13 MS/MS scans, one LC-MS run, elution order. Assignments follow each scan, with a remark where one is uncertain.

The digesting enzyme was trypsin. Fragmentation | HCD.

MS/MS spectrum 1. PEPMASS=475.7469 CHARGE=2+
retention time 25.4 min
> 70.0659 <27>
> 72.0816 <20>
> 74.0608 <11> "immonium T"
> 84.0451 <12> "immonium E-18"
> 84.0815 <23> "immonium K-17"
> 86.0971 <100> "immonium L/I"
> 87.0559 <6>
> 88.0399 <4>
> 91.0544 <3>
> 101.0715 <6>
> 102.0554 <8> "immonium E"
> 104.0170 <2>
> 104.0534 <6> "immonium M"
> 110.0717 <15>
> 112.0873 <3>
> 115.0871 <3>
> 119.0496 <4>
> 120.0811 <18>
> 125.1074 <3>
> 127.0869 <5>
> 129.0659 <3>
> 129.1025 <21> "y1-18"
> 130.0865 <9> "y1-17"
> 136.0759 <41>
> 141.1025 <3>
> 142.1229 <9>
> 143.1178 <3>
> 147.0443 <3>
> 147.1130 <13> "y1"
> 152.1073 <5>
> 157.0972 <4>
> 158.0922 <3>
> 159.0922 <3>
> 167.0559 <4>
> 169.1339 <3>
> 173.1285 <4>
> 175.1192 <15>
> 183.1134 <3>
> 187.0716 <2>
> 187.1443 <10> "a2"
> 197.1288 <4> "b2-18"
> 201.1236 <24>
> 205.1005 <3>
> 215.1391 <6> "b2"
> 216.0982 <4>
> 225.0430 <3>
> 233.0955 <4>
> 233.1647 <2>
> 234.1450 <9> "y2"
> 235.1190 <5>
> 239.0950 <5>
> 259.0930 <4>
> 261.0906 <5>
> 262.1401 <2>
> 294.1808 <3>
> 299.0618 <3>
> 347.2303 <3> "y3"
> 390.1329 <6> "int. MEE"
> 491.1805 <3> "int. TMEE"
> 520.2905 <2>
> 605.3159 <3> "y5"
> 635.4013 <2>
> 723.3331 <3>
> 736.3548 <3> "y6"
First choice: LTMEEISK
Confidence in the match: more likely than not

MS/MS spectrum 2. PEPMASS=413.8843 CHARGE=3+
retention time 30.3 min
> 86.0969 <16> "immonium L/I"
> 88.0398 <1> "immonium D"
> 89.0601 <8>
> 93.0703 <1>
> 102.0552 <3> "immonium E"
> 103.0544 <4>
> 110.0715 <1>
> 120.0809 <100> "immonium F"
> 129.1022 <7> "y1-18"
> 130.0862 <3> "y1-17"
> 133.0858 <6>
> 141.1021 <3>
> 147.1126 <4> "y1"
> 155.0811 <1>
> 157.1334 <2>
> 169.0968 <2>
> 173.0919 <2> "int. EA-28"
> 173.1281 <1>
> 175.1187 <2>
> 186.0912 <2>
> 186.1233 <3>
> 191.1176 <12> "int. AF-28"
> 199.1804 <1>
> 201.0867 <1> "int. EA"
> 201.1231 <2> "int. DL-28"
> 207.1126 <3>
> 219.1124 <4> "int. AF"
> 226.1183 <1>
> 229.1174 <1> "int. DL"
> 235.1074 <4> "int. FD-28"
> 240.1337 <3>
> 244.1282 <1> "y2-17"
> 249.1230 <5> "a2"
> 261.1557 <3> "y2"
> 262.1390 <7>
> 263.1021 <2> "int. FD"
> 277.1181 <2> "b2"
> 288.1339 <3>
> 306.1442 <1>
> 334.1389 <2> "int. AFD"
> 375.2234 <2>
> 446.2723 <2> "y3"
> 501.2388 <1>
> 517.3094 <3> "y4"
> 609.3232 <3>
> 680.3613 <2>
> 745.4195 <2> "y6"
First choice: FEAFDLAK[+57.0215]NK
Confidence in the match: more likely than not

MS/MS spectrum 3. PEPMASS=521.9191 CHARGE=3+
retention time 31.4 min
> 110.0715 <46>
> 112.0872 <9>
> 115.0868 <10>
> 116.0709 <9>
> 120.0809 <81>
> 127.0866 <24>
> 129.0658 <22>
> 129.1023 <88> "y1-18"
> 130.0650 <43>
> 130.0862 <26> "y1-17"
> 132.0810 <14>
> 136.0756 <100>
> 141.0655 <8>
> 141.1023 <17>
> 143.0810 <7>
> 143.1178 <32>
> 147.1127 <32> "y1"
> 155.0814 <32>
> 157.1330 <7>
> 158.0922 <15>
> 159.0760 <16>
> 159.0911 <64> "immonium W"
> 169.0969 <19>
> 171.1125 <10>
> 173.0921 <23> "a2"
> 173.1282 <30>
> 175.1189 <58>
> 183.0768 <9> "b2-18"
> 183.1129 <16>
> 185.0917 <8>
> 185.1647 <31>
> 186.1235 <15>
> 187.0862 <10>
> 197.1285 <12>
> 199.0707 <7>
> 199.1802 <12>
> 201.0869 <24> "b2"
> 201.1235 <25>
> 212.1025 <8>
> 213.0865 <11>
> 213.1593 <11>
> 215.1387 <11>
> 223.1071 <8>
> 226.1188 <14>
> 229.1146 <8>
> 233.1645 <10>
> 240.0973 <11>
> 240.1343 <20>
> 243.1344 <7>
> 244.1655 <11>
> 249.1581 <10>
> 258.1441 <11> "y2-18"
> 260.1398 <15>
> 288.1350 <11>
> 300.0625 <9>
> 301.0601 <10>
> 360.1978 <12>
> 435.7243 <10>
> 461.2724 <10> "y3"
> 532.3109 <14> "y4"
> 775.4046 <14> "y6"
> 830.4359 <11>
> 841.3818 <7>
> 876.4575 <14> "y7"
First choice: EAAETWTGWAK[+57.0215]EK
Confidence in the match: more likely than not

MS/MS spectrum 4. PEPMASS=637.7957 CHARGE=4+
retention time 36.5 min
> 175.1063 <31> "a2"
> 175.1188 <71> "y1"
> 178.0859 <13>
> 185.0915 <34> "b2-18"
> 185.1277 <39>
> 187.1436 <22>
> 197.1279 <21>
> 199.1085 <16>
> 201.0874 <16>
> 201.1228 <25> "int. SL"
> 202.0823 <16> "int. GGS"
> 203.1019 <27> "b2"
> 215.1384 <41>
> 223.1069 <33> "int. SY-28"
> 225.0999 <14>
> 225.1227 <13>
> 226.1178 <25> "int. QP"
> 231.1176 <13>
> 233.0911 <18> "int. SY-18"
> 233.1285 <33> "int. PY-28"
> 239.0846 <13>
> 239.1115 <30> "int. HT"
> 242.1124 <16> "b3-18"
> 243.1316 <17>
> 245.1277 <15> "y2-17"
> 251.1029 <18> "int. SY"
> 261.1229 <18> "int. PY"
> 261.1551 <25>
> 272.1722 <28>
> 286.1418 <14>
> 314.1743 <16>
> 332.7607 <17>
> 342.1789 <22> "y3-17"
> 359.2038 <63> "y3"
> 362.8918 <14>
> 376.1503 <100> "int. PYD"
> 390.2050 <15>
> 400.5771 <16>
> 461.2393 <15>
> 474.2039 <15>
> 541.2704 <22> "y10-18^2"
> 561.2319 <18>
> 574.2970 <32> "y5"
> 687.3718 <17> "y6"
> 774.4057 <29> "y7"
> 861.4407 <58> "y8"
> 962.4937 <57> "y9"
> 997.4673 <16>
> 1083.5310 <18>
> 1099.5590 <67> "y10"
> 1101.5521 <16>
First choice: TTGSYSYGGSPYDIHTSSLSQPSR
Confidence in the match: highly likely

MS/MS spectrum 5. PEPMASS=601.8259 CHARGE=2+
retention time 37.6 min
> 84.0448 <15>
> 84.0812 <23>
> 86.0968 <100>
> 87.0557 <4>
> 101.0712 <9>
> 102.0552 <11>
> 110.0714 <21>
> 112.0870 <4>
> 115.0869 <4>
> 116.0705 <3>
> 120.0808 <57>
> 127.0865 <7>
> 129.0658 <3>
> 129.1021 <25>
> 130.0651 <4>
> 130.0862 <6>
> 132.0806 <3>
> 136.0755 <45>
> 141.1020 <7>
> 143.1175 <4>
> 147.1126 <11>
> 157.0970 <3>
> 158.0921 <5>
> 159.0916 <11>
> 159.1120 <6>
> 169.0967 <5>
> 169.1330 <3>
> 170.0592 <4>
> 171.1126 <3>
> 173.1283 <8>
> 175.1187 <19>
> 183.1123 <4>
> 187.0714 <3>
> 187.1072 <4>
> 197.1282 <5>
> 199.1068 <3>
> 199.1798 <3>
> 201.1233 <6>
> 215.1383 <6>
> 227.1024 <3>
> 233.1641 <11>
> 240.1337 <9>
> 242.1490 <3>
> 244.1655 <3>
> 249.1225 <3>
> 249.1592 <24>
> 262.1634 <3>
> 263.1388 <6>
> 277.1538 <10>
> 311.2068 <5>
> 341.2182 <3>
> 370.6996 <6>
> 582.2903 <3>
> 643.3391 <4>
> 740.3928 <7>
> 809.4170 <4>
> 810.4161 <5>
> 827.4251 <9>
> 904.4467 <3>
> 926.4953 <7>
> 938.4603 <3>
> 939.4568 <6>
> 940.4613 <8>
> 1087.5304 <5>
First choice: none found

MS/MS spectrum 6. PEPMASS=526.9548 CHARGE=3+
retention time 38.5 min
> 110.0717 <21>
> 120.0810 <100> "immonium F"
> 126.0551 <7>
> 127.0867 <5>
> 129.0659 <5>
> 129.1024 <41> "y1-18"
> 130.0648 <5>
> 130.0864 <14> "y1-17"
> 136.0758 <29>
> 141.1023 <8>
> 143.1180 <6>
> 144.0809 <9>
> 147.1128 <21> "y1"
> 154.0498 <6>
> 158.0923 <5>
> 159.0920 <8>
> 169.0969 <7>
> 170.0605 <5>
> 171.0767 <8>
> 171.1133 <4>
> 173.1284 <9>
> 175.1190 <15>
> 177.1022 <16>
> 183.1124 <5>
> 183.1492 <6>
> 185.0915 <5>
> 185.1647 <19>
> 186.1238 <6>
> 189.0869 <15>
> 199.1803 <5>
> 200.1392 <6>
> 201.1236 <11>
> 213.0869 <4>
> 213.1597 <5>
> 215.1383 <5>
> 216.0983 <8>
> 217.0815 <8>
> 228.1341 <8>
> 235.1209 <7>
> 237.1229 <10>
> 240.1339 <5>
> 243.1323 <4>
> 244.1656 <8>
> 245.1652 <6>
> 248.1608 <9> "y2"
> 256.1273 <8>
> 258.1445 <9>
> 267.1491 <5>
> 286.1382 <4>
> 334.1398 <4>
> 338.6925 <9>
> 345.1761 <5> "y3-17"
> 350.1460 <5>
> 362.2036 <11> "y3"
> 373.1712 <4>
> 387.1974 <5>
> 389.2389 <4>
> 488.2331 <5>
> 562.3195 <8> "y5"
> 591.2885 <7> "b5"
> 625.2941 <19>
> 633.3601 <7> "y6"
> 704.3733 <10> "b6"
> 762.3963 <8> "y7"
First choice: [+57.0215]-GFSKNILEASLNTK
Confidence in the match: about even
Other possibilities: GFSK[+57.0215]NILEASLNTK (less likely)
The doubt is over which residue is modified.

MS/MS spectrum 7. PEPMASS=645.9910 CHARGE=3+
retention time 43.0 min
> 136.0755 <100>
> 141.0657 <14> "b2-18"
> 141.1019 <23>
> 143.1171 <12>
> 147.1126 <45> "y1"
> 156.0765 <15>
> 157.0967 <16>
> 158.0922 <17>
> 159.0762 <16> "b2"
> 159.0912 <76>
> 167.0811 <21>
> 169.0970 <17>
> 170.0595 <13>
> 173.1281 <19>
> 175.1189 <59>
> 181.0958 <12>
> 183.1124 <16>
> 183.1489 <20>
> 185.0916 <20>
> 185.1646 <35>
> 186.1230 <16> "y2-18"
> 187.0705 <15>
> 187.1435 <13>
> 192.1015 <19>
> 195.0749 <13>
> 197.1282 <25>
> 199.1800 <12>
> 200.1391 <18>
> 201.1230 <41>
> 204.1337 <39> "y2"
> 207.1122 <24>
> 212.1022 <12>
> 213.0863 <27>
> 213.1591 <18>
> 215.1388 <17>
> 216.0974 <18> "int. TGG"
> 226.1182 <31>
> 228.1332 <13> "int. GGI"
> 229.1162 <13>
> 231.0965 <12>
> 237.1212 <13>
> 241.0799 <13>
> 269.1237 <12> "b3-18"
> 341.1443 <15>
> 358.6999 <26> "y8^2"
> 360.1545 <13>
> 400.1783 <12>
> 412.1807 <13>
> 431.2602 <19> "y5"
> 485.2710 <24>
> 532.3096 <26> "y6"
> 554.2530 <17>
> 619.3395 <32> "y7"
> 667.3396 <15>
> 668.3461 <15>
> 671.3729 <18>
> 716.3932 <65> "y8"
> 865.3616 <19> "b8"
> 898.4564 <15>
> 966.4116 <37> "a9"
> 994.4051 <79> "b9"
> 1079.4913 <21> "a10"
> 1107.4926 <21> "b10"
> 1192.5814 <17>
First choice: ASQLQEGEEILPSTGGIGK + a sodium ion in place of a proton (+21.982 Da) (site open)
Confidence in the match: highly likely

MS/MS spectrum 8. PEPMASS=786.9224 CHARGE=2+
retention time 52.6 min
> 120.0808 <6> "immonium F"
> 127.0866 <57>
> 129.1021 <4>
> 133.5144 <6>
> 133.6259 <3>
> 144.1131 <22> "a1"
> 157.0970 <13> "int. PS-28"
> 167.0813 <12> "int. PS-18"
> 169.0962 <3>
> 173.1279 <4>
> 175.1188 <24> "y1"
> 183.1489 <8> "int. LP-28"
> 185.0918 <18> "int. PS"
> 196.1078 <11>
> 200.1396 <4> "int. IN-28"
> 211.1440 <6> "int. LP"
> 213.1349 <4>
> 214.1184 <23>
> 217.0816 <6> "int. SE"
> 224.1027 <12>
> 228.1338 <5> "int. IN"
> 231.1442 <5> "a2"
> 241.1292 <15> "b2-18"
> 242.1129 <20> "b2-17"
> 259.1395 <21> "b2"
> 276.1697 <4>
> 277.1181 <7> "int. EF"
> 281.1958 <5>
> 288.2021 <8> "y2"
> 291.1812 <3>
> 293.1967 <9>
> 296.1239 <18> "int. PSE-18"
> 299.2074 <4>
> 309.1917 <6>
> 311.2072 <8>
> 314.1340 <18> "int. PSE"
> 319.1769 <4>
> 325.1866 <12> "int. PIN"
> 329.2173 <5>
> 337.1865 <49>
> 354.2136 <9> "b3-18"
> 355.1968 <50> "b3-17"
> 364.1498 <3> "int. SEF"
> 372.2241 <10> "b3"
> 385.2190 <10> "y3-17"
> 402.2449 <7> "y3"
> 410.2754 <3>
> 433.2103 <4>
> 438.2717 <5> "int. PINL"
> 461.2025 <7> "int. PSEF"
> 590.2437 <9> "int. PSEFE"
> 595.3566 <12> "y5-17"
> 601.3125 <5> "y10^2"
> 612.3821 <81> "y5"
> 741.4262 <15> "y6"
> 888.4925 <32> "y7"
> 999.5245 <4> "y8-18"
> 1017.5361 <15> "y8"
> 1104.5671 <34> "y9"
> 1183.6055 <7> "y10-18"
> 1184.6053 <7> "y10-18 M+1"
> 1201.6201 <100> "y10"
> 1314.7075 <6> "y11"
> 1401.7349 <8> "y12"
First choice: K[+43.0058]SLPSEFEPINLR
Confidence in the match: highly likely
Other possibilities: [+43.0058]-KSLPSEFEPINLR (less likely)
The doubt is over which residue is modified.

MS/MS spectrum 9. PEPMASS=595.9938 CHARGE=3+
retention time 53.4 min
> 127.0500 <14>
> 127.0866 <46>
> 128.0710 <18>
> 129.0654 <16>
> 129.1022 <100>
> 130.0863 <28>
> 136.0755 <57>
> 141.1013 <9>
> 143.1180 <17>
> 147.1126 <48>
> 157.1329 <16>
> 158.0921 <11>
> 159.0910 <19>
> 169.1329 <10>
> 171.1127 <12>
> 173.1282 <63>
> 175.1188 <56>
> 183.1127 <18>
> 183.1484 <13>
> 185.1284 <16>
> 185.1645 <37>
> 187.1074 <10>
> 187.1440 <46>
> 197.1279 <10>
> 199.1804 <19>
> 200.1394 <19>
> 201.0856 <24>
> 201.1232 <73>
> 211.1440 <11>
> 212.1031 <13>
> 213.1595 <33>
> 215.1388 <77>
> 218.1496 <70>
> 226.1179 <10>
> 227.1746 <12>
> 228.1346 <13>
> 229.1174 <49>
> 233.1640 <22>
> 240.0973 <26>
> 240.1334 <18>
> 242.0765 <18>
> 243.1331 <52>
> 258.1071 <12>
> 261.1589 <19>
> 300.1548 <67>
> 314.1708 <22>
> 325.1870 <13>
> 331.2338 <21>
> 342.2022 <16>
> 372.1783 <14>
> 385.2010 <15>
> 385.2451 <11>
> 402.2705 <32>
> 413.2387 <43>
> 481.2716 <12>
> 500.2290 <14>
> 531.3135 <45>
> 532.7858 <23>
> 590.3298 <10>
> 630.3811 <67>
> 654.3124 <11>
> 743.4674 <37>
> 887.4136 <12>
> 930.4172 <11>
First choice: none found

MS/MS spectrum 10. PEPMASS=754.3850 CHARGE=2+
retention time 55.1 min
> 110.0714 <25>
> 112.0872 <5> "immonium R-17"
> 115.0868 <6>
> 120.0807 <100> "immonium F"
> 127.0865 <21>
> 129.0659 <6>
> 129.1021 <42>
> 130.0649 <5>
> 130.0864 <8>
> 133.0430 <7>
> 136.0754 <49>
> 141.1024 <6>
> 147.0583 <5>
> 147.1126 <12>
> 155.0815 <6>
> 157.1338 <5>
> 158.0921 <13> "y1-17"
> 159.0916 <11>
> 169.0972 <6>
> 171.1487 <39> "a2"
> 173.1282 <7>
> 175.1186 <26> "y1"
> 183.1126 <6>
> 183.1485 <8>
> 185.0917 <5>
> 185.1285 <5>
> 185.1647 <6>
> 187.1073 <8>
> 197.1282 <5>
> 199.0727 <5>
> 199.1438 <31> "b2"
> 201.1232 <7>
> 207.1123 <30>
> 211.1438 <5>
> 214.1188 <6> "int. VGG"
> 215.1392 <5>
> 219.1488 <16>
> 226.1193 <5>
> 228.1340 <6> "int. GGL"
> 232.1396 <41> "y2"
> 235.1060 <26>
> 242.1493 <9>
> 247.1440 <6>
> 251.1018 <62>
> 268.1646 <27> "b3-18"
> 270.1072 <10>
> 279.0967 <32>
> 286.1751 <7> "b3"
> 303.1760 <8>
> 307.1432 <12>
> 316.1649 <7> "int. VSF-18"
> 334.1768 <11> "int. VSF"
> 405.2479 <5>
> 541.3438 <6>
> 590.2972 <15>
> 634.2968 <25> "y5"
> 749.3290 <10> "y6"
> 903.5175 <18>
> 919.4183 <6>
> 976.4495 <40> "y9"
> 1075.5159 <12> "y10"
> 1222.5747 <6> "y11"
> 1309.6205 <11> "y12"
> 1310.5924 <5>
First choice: VVSFVGGLDLC[+71.0371]DGR
Confidence in the match: more likely than not

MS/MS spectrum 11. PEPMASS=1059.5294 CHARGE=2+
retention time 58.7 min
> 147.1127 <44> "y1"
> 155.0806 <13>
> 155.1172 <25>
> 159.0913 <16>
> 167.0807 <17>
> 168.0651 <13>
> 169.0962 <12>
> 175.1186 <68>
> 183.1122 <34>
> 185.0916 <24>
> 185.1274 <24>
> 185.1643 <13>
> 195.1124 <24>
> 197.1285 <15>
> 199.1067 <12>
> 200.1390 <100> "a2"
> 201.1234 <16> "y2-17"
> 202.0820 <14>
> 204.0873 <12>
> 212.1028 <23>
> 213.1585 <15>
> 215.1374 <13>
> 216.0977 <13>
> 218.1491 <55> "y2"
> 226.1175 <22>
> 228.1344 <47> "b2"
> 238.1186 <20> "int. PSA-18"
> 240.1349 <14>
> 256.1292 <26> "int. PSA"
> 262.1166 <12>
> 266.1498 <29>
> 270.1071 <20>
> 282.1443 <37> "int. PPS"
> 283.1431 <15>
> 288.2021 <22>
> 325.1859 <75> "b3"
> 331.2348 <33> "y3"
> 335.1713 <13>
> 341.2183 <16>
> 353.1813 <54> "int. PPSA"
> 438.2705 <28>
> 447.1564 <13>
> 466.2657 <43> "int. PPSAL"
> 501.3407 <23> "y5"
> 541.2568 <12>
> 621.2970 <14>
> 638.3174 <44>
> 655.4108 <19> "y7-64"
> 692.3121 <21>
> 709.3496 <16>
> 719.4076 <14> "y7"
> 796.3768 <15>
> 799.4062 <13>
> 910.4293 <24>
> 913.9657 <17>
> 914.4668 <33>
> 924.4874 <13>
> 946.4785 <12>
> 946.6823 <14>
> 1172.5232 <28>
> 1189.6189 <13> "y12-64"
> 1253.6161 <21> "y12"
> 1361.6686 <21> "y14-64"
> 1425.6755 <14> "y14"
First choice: NLPPSALGDASNFDAM[+15.9949]GLLAK
Confidence in the match: highly likely

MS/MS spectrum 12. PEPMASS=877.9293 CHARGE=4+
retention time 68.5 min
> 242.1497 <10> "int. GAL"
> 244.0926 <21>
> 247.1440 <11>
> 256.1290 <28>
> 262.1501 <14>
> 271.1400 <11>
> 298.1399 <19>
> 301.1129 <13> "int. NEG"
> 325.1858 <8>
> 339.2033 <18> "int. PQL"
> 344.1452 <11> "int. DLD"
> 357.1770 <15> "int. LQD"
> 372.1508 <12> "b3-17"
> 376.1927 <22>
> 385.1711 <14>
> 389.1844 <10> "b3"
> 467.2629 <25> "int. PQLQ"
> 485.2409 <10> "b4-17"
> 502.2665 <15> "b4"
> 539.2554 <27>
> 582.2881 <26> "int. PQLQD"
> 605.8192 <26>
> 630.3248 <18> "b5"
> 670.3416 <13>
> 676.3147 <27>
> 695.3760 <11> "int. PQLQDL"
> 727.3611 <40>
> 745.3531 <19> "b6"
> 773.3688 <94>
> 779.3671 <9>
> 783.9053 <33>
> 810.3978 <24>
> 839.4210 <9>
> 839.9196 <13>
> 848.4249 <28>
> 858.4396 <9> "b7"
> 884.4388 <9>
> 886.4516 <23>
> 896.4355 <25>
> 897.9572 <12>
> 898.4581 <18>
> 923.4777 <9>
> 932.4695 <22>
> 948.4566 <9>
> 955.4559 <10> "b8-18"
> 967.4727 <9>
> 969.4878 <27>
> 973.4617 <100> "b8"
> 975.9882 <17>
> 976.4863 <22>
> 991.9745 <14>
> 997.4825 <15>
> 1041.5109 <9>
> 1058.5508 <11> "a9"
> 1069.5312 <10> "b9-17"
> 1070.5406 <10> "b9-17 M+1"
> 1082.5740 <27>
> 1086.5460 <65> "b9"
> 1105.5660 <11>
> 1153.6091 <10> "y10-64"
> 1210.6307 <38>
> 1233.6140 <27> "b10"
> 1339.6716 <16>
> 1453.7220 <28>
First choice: YPQLQDLDLFVSC[+57.0215]VEINEGALM[+15.9949]LPHYNSRA
Confidence in the match: highly likely

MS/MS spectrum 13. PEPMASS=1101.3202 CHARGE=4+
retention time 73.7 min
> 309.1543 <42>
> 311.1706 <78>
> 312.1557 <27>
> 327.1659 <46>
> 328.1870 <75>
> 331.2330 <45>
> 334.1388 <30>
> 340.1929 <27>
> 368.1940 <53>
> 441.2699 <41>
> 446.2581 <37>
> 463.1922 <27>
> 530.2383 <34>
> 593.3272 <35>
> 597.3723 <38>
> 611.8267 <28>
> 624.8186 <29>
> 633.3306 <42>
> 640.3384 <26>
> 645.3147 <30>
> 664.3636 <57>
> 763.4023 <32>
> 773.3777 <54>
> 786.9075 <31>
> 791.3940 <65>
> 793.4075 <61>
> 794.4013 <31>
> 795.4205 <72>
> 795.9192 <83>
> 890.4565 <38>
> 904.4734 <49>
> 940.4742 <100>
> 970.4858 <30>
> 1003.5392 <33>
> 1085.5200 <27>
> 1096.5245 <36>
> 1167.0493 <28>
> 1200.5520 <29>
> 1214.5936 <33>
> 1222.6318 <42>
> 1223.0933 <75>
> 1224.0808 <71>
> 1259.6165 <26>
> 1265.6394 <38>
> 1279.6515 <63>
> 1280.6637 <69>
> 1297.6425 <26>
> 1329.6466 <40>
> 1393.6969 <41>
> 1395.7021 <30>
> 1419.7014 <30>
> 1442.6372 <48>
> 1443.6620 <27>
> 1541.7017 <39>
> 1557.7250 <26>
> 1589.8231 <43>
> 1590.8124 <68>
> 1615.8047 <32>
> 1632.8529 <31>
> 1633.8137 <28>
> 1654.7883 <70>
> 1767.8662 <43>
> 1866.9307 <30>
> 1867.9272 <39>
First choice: no confident match